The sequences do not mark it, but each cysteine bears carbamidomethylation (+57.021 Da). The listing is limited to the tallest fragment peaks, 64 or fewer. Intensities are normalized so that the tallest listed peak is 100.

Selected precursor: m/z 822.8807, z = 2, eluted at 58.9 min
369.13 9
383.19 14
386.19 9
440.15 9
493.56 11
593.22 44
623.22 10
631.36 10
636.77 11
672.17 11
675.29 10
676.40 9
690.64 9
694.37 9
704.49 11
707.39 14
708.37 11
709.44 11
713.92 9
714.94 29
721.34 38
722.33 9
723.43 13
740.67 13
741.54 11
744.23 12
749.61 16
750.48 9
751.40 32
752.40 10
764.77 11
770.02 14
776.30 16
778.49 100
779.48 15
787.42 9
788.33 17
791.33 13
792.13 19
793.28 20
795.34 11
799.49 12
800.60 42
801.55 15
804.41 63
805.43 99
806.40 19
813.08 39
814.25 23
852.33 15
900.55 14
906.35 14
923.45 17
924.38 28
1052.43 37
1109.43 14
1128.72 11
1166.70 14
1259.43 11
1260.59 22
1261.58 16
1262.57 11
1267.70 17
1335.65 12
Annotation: y7 (721.34); y8 +M (852.33); y9 +A (923.45); y10 +E (1052.43); y11 +G (1109.43); b7 (722.33); b8 +A (793.28); b9 +M (924.38); b13 (1335.65); a7 (694.37); y6 or b6 (593.22); b9-H2O or y9-NH3 (906.35)
Peptide matches:
#1 TYITGGEAMKPGEYAG | very strong, 99%
Molecular formula: C72H109N17O25S
Mass error: -2.0 ppm
Bond coverage: 6 of 15
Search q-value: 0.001
Protein: Transketolase (tkt, Q1CVV7)
Protein positions: 403-418
Organism: Myxococcus xanthus
Specificity: one end was not made by the enzyme
Residues whose order the peaks leave open: T1-G5, K10-E13, Y14-G16

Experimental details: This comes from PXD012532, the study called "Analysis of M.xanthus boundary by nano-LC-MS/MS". Origin (species): Myxococcus xanthus DK 1622. Conditions of this sample: strain: DK1622; material: colony cells from interaction zone; medium: CTT agar (1.5%); pairing: wild type with wild type (non-boundary); genotype: wild type. Digest: trypsin. How were the spectra acquired? On LTQ Orbitrap Velos, using CID. Low-resolution MS/MS; allow 0.5 m/z on fragment masses.